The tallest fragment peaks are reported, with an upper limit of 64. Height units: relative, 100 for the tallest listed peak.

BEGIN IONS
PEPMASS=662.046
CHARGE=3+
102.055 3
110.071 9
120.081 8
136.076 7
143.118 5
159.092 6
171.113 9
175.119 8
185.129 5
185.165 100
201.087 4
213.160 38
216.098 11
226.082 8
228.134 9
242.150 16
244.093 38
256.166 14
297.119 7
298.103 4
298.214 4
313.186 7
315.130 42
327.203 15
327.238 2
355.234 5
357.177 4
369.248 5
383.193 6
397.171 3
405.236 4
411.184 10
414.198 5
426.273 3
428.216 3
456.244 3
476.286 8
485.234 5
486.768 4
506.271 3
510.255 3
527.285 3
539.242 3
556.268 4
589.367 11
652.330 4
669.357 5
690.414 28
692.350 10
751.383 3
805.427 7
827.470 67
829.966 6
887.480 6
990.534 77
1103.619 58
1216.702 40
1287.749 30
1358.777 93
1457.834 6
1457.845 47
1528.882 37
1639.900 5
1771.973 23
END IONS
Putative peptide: VLNEAVAALLYHTITLSR
Confidence in the match: confident, 99%
Other candidates: none
Monoisotopic mass: 1983.1153 Da
Matched intensity: 90%
Bonds covered: 14 of 17
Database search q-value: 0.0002
Taxon: Danio rerio
Neutral mass: 1983.116 Da
Order not shown by the fragments: V1-L2, T15-S17
Ions assigned: imm. E (102.055); imm. H (110.071); imm. Y (136.076); int AV-CO (143.118); int AV (171.113); y1+ (175.119); int AL (185.129); a2+ (185.165); int EA (201.087); b2+ (213.160); int NE-CO (216.098); int NE-H2O (226.082); int LN (228.134); int AVA (242.150); int NE (244.093); int AAL (256.166); int NEA-H2O (297.119); int ALL (298.214); int AVAA (313.186); int NEA (315.130); b3+ (327.203); int VAAL (355.234); int LNE (357.177); int AALL (369.248); y7-H2O++ (405.236); int NEAV (414.198); int LNEA (428.216); b4+ (456.244); y4+ (476.286); y8-H2O++ (486.768); b5-NH3+ (510.255); b5+ (527.285); y5+ (589.367); y6+ (690.414); y7+ (827.470); y8+ (990.534); y9+ (1103.619); y10+ (1216.702); y11+ (1287.749); y12+ (1358.777); y13+ (1457.845); y14+ (1528.882); y15-H2O+ (1639.900); y16+ (1771.973)

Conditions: The material is from Danio rerio. Sample details: material: larval heads. Peptides were generated by digestion with trypsin. Instrument for these spectra: Q Exactive. The peak lists were processed by MaxQuant, which moves fragments of known charge to their 1+ m/z.